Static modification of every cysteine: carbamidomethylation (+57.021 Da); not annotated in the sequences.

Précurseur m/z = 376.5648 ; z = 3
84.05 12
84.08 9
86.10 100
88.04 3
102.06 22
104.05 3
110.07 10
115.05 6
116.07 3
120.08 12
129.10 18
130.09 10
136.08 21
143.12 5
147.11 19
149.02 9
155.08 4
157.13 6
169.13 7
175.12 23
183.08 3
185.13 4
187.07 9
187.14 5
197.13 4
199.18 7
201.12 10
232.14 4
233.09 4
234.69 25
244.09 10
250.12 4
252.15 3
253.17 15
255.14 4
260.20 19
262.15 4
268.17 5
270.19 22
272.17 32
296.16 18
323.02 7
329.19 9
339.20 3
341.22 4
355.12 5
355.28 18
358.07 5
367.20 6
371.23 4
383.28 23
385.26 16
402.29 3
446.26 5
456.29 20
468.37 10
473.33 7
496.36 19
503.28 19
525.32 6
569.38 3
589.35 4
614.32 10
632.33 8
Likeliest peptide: IRLIEGGELK
Reliability: almost certain, 99%
Elemental formula: C50H90N14O15
Calculated mass: 1126.6710 Da
Error: +1.4 ppm
Matched intensity: 53%
Backbone bonds with an ion: 7 of 9
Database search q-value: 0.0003
Observed mass: 1126.673 Da
Peak annotations: 147.11 (y1), 260.20 (y2), 446.26 (y4), 503.28 (y5), 252.15 (y5(2+)), 632.33 (y6), 270.19 (b2), 383.28 (b3), 496.36 (b4), 129.10 (y1-H2O), 130.09 (y1-NH3), 371.23 (y3-H2O), 614.32 (y6-H2O), 253.17 (b2-NH3), 355.28 (a3), 468.37 (a4), 115.05 (int(GG)), 187.07 (int(EG)), 244.09 (int(EGG)), 84.05 (immonium E-H2O), 84.08 (immonium K-NH3), 86.10 (immonium L/I), 102.06 (immonium E)

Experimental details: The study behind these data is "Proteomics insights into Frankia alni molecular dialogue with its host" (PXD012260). The biological source of the sample is Frankia alni ACN14a. Sample conditions: strain: ACN14a. Proteolytic enzyme: trypsin. Analysis was carried out on Q Exactive.